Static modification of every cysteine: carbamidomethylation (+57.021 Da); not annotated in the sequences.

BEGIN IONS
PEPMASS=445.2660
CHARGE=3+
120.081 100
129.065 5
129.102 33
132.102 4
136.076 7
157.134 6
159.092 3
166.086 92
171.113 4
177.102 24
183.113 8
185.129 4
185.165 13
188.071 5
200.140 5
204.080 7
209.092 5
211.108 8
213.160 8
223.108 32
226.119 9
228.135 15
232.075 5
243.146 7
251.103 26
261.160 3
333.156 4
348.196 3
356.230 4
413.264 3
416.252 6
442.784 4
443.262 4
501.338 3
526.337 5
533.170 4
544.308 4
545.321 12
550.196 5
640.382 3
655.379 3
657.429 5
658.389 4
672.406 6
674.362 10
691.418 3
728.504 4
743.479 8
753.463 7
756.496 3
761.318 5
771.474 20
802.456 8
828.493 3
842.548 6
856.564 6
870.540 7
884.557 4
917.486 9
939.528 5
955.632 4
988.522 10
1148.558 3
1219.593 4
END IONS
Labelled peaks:
  166.086 y1 +F
  223.108 y2 +G
  228.135 b2 +IN
  356.230 b3 +K
  443.262 b4 +S
  544.308 b5 +T
  672.406 b6 +K
  771.474 b7 +V
  884.557 b8 +I
  442.784 b8²⁺
  333.156 y3-H2O
  545.321 y10-NH3²⁺
  211.108 b2-NH3
  655.379 b6-NH3
  753.463 b7-H2O
  200.140 a2
  743.479 a7
  856.564 a8
  185.165 internal-VI-CO
  213.160 internal-VI
  243.146 internal-NK
  416.252 internal-STKV
  120.081 Imm-F
Putative peptide: INKSTKVIVQGF (almost certain)
Mods: none; Molecular formula: C61H104N16O17; Theoretical neutral mass: 1332.7765 Da; Error: -0.3 ppm; Intensity explained: 57%; From protein: Succinate--CoA ligase [ADP/GDP-forming] subunit alpha, mitochondrial (sucl-2, O02642); Protein positions: 31-42; Organism: Caenorhabditis elegans; Neutral mass: 1332.776 Da; Residues the ladder does not order: I1-N2, V9-Q10

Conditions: Species of origin: Caenorhabditis elegans. The sample: strain: syp-4::ha(ie29); gfp::cosa-1(meIs8); genotype: HA-tagged SYP-4, GFP-tagged COSA-1; material: meiotic nuclei from germline; time: young adult (48 hours after L1); medium: peptone-enriched nematode growth medium with E. coli OP50; treatment: bait: anti-HA antibody (SYP-4::HA); extract: anti-HA immunoprecipitation, in-gel digestion. The peptides come from proteins digested with chymotrypsin.